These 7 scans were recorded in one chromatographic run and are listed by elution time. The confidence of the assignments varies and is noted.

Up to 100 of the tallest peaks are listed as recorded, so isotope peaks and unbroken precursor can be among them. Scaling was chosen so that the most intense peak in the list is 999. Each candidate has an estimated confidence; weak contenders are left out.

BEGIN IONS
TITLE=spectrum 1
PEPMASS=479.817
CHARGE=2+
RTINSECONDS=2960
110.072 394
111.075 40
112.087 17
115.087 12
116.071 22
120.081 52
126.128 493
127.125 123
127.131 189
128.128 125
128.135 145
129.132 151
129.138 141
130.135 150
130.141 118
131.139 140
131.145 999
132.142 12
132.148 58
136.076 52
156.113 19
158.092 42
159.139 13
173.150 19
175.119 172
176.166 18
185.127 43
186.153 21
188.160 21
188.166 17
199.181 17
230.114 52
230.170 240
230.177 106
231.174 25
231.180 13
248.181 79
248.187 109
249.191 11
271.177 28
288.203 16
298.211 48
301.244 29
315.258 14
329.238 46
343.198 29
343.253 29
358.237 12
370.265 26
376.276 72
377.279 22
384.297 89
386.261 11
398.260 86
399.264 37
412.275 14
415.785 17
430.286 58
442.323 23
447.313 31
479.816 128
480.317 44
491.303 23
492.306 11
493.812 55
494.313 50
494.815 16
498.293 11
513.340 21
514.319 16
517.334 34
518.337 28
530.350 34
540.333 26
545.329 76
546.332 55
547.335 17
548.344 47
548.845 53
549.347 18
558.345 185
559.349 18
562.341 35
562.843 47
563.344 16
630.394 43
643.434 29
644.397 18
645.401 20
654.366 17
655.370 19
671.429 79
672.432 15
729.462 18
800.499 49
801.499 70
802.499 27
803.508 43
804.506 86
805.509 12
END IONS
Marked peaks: no assignments
Call: no confident match

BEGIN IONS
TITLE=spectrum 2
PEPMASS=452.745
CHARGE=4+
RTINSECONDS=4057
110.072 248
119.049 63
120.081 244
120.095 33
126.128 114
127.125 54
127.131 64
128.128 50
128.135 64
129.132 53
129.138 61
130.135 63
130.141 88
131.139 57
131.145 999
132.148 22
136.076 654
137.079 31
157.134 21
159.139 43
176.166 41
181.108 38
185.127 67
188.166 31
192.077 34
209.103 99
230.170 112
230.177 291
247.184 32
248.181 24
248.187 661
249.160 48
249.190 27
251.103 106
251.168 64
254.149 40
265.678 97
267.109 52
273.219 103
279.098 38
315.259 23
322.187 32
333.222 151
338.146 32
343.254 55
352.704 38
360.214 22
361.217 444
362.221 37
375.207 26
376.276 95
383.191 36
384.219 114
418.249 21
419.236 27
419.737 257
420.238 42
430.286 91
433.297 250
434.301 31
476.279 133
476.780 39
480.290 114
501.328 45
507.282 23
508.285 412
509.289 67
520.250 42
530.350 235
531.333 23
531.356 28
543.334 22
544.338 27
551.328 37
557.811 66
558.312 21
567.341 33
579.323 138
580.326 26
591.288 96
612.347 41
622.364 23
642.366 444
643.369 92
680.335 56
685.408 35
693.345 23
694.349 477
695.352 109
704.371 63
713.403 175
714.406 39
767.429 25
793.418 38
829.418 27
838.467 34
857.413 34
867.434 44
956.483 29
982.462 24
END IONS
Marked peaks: no assignments
Call: no reliable match

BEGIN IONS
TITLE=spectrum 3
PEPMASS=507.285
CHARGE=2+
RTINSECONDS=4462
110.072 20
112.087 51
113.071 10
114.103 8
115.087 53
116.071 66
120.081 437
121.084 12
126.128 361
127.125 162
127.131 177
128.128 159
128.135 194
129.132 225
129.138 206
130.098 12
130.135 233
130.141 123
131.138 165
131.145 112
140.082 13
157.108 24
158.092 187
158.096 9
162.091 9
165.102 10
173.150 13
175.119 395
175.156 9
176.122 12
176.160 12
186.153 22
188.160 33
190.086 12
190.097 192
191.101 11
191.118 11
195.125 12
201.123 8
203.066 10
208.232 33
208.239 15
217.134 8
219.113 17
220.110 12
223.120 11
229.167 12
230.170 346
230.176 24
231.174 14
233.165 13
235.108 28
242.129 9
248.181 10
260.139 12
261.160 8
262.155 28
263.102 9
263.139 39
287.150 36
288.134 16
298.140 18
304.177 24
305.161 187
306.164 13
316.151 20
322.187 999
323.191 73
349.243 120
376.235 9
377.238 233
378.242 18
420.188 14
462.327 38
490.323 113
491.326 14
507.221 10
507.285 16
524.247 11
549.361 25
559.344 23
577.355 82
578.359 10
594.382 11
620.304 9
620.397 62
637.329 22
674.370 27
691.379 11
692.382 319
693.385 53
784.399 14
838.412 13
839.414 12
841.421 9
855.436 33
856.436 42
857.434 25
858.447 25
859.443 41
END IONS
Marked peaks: no assignments
Call: no confident match

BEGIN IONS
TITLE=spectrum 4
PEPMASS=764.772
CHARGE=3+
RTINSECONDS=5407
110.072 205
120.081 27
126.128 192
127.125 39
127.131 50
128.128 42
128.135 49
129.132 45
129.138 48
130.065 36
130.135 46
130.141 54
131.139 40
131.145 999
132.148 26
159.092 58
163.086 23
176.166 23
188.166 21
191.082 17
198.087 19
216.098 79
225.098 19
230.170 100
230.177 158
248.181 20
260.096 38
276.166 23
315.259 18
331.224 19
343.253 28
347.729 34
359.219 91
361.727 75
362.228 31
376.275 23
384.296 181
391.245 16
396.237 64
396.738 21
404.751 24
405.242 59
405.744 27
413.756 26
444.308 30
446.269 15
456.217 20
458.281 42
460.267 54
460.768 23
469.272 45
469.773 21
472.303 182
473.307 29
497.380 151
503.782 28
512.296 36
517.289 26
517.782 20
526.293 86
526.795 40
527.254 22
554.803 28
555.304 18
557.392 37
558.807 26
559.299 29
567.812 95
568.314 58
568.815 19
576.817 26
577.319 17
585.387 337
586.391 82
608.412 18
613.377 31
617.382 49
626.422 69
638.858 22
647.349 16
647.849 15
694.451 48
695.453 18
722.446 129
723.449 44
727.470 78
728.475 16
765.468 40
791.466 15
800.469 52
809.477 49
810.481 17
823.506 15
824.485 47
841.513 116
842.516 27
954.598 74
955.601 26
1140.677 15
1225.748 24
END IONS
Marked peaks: no assignments
Call: no peptide assigned

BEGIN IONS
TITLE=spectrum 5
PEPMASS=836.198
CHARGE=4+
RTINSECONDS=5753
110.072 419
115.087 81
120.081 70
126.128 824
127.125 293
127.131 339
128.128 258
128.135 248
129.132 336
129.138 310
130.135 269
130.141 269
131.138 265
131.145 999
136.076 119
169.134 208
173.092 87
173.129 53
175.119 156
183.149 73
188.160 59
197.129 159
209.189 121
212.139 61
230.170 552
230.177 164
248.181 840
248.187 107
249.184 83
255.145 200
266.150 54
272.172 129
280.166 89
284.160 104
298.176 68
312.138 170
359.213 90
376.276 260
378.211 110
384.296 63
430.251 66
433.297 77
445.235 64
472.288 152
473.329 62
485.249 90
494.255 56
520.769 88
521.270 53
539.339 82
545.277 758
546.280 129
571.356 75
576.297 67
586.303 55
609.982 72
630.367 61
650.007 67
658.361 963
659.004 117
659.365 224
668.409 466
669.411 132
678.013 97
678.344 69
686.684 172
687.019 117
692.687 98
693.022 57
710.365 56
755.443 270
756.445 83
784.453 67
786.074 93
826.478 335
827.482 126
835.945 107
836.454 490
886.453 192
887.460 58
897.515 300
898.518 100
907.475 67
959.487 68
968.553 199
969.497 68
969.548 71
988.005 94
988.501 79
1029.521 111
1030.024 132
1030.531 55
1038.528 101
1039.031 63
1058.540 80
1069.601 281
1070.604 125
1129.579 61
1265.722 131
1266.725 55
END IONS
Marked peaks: no assignments
Call: unassigned

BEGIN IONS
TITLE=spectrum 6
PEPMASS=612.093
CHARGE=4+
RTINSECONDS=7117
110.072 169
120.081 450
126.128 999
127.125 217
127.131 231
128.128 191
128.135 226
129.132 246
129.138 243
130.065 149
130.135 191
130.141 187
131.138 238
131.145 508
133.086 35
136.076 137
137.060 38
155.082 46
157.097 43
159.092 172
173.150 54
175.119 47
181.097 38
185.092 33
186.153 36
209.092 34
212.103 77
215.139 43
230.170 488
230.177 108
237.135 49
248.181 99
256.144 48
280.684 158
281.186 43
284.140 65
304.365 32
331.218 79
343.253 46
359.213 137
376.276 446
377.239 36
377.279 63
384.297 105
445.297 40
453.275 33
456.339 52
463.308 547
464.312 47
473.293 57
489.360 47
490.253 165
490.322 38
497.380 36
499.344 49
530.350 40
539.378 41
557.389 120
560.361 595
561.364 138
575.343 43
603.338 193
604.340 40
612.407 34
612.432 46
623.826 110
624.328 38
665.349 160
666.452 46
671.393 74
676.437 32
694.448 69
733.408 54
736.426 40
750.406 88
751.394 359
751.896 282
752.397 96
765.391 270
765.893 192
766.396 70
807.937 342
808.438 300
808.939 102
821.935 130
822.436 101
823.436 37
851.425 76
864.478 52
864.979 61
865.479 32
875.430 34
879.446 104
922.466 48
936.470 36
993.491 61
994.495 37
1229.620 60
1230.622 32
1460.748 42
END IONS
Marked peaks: no assignments
Call: not identified

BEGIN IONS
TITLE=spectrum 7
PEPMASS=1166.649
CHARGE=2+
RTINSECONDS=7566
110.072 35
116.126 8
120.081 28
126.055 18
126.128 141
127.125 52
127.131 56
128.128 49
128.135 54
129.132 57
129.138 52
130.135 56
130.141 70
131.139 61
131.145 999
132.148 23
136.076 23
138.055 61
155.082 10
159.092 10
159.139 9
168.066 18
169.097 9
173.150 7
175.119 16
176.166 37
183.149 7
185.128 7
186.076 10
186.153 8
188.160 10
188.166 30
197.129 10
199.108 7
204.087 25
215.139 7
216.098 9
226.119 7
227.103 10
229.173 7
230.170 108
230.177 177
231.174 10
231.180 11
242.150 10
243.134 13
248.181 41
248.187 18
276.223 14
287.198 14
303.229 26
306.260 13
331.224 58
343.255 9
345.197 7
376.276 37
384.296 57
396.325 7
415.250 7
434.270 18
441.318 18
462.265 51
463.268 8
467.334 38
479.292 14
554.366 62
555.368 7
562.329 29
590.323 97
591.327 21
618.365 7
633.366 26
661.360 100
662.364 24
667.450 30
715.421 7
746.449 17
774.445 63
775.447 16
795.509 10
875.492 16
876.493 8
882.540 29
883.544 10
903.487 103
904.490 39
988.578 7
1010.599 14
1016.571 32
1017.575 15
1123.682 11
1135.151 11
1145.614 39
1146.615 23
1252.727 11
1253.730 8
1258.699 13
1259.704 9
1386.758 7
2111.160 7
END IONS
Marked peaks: no assignments
Call: unidentified

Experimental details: Species sampled: Homo sapiens. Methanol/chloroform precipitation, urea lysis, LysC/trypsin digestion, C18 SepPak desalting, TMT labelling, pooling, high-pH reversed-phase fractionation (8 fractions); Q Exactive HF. Proteins were proteolysed with trypsin. Fragment spectra were generated by HCD and measured on Q Exactive HF.